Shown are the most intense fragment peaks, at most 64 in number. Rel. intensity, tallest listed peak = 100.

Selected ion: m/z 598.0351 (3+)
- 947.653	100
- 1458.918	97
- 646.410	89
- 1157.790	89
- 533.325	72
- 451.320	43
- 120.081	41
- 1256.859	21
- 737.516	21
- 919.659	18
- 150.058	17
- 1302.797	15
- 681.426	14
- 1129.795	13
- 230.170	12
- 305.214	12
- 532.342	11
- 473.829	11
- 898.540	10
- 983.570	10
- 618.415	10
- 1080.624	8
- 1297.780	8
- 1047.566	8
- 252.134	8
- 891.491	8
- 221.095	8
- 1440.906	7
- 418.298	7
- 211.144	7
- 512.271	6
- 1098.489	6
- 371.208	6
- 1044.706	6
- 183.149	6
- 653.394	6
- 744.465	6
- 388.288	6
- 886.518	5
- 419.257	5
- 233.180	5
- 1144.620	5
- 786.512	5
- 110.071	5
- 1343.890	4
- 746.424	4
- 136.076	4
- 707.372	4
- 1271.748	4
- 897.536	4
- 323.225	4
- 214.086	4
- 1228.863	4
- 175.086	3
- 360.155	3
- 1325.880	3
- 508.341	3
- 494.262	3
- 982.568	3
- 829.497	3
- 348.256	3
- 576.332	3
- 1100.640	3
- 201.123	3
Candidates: {"[+304.2071]-K[+304.2071]PIPLVSDLAM": "likely", "[+304.2071]-K[+304.2071]PLPLVSDLAM": "long shot"}
Measured neutral mass: 1791.083 Da
What each peak is for the first candidate: y1 (150.058); int. PI-CO (183.149); int. PI (211.144); y2 (221.095); whole tag (305.214); int. PLVSD (512.271); b1 (737.516); a3 (919.659); b3 (947.653); b4 (1044.706); a5 (1129.795); b5 (1157.790); a6 (1228.863); b6 (1256.859); b7-H2O (1325.880); b7 (1343.890); b8-H2O (1440.906); b8 (1458.918)

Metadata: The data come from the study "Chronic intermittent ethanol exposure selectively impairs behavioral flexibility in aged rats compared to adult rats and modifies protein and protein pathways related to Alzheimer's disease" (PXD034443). The sample was prepared from Rattus norvegicus. Sample conditions: material: hippocampus; time: young adult (8 weeks old at start); tmt mix: ethanol gavage and water gavage rats; fraction: 16. The enzyme used for digestion was trypsin. Tandem mass spectra were obtained on Q Exactive HF.